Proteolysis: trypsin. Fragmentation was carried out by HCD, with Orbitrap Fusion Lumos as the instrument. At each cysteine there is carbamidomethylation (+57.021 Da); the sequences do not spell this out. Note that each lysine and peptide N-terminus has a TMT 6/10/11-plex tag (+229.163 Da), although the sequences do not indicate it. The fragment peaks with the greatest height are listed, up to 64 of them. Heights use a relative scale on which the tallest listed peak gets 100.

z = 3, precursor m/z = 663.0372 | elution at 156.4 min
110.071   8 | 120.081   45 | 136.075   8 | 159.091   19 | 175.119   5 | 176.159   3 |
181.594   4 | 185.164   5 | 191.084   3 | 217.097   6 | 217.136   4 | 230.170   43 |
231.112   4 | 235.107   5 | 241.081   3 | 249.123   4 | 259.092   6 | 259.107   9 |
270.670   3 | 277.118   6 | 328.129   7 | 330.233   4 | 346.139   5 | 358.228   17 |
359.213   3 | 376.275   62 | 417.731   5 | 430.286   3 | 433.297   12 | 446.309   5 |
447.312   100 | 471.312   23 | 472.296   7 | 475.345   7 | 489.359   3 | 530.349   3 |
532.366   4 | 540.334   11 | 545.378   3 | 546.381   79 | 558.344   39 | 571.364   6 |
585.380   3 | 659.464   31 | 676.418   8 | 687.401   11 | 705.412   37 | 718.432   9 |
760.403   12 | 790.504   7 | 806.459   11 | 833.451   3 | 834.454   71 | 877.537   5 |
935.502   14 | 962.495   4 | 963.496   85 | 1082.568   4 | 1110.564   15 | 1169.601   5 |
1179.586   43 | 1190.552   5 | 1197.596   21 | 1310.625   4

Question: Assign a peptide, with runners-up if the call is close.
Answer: {"QLSFEEFSMLVAK": 0.99}

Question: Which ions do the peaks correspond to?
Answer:
ion	m/z
y2	447.312
b6	963.496
y3	546.381
b5	834.454
y1	376.275
Imm-F	120.081
intact tag	230.170
b8-H2O	1179.586
b3	558.344
b4	705.412
y4	659.464
b2	471.312
b8	1197.596
b1	358.228
b7	1110.564
a6	935.502
b3-H2O	540.334
a5	806.459
b4-H2O	687.401
FE-H2O internal	259.107
y5	790.504
FE internal	277.118
EE internal	259.092
SF-H2O internal	217.097
a8	1169.601
SF internal	235.107
y6	877.537
b9-H2O	1310.625
y4++	330.233
a7	1082.568
FE-CO internal	249.123
EE-H2O internal	241.081
y2-NH3	430.286
a3	530.349

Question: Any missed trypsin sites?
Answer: No missed cleavages.

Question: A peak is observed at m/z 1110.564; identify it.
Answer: m/z 1110.564, ion b7, the first 7 residues (QLSFEEF), charge 1+.